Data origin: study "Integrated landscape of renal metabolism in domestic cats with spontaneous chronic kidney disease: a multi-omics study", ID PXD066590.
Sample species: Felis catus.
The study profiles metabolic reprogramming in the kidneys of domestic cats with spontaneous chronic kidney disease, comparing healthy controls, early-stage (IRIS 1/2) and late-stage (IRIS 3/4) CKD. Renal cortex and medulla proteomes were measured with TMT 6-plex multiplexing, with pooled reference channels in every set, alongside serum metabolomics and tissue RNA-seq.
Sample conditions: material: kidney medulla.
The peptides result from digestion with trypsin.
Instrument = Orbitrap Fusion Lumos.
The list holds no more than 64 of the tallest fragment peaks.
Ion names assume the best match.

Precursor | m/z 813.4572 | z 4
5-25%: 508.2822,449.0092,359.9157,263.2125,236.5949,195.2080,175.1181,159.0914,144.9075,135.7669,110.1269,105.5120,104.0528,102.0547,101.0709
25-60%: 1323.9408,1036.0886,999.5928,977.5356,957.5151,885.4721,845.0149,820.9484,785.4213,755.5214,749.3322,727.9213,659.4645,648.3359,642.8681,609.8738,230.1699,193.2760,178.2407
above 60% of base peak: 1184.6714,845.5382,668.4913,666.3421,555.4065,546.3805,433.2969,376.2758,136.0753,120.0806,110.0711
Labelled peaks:
y(1) +K(tmt) 376.28
y(2) +G 433.30
y(3) +I 546.38
y(4) +L 659.46
y(5) +W 845.54
y(9)++ 642.87
y(11)++ +GL 727.92
y(13)++ +AD 820.95
y(14)++ +E 885.47
y(16)++ +LA 977.54
b(3) +(tmt)-VLL 555.41
b(4) +L 668.49
b(5) +S 755.52
b(7) +ED 999.59
b(9) +GQ 1184.67
imm Q 101.07
imm E 102.05
imm H 110.07
imm W 159.09
cleaved tag 230.17
Putative IDs: {"(tmt)-VLLLSEDGQILAEADGLSTNHWLIGK(tmt)": "secure, 99%"}
PTMs: a TMT 6/10/11-plex tag on the N-terminus and a TMT 6/10/11-plex tag on K26; Mass error: -0.5 ppm; Matched intensity: 55%; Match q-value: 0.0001; Source protein: N-acetyl-D-glucosamine kinase (NAGK, A0ABI7XNZ7); Residues: 40-65; Species: Felis catus; Neutral mass: 3249.800 Da; Order not shown by the fragments: V1-L3, E6-D7, G8-Q9, L11-A12, A14-D15, G16-L17, S18-H21